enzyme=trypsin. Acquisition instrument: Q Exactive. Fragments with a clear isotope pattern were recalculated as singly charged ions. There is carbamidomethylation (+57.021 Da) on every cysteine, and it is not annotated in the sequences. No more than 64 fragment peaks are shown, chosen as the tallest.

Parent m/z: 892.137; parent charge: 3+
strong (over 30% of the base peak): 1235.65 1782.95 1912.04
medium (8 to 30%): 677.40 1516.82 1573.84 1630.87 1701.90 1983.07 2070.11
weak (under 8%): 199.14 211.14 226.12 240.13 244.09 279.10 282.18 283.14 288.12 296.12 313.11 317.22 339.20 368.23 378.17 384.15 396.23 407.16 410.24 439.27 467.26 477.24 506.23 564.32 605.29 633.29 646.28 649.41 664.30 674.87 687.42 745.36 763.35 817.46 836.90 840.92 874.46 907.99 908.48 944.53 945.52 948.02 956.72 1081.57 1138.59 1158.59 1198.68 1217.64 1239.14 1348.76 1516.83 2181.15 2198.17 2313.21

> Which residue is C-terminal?
R, arginine.

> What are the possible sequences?
VVYDQSAPLAGGPALPGHQEGGVVVTR
How sure: almost certain, 99%

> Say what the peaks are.
y20 at 1912.04 | y12 at 1235.65 | y17 at 1630.87 | y21 at 1983.07 | y18 at 1701.90 | y22 at 2070.11 | y15 at 1516.82 | y16 at 1573.84 | b2 at 199.14 | y24 at 2313.21 | internal PLAG at 339.20 | internal YDQ at 407.16 | y10 at 1081.57 | b7-H2O at 745.36 | y7 at 687.42 | y23-NH3 at 2181.15 | internal YD at 279.10 | internal PLAGG at 396.23 | y9 at 944.53 | b4 at 477.24 | y23 at 2198.17 | y13++ at 674.87 | y19++ at 907.99 | internal DQ at 244.09 | b12 at 1158.59 | internal PL at 211.14 | b5 at 605.29 | y11 at 1138.59 | internal APL at 282.18 | internal VYD at 378.17 | internal AGGP at 283.14 | internal VYDQ at 506.23 | y12-H2O at 1217.64 | y20-NH3++ at 948.02 | internal GPA at 226.12